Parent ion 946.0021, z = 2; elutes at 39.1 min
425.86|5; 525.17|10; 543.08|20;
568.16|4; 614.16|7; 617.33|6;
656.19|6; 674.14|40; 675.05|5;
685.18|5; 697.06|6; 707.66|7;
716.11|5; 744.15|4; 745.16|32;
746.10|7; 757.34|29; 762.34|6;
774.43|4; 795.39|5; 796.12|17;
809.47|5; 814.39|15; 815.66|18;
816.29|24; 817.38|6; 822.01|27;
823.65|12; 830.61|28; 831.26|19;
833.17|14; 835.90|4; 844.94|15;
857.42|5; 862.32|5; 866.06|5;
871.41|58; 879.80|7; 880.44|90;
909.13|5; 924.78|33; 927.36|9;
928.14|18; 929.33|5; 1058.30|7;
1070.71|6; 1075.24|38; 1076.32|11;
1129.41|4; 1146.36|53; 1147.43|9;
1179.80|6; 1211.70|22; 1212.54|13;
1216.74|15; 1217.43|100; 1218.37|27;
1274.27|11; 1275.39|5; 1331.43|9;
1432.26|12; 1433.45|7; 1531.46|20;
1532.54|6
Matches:
  FSEAAQKAIEAAGGTVEVI - 99%
Modified residues: none
Precursor error: +8.6 ppm
Intensity explained: 60%
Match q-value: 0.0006
Protein: Large ribosomal subunit protein uL15 (rplO, A0A2T5IP64)
Location: 128-146
Species: Trichococcus patagoniensis
Observed mass: 1889.990 Da
Residues the ladder does not order: F1-A8, I9-E10, T15-V16
Matched peaks:
425.86|5 [n/a]; 525.17|10 [n/a]; 543.08|20 [y5-NH3];
568.16|4 [n/a]; 614.16|7 [n/a]; 617.33|6 [y6];
656.19|6 [y7-H2O]; 674.14|40 [y7]; 675.05|5 [y7 iso1];
685.18|5 [n/a]; 697.06|6 [n/a]; 707.66|7 [n/a];
716.11|5 [n/a]; 744.15|4 [b7-H2O]; 745.16|32 [y8];
746.10|7 [y8 iso1]; 757.34|29 [n/a]; 762.34|6 [n/a];
774.43|4 [n/a]; 795.39|5 [n/a]; 796.12|17 [n/a];
809.47|5 [n/a]; 814.39|15 [n/a]; 815.66|18 [n/a];
816.29|24 [y9]; 817.38|6 [y9 iso1]; 822.01|27 [n/a];
823.65|12 [n/a]; 830.61|28 [b17^2]; 831.26|19 [n/a];
833.17|14 [b8]; 835.90|4 [n/a]; 844.94|15 [n/a];
857.42|5 [n/a]; 862.32|5 [n/a]; 866.06|5 [n/a];
871.41|58 [b18-H2O^2]; 879.80|7 [n/a]; 880.44|90 [b18^2];
909.13|5 [n/a]; 924.78|33 [n/a]; 927.36|9 [y10-H2O];
928.14|18 [n/a]; 929.33|5 [n/a]; 1058.30|7 [n/a];
1070.71|6 [n/a]; 1075.24|38 [b10]; 1076.32|11 [b10 iso1];
1129.41|4 [n/a]; 1146.36|53 [b11]; 1147.43|9 [b11 iso1];
1179.80|6 [n/a]; 1211.70|22 [n/a]; 1212.54|13 [n/a];
1216.74|15 [n/a]; 1217.43|100 [b12]; 1218.37|27 [b12 iso1];
1274.27|11 [n/a]; 1275.39|5 [n/a]; 1331.43|9 [b14];
1432.26|12 [n/a]; 1433.45|7 [n/a]; 1531.46|20 [b16];
1532.54|6 [b16 iso1]

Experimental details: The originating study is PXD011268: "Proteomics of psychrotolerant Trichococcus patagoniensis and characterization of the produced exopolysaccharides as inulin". Sample from Trichococcus patagoniensis. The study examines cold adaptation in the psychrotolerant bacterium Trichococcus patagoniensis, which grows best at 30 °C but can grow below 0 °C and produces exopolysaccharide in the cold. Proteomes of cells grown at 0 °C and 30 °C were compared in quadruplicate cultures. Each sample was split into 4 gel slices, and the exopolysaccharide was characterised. Recorded for this sample: strain: DSM 18806T; material: cells; treatment: growth at 0 °C; extract: French press lysate, in-gel tryptic digest; fraction: gel slice d. The digesting enzyme was trypsin. These are CID spectra acquired on LTQ Orbitrap. Expect fragment mass errors of up to 0.5 m/z.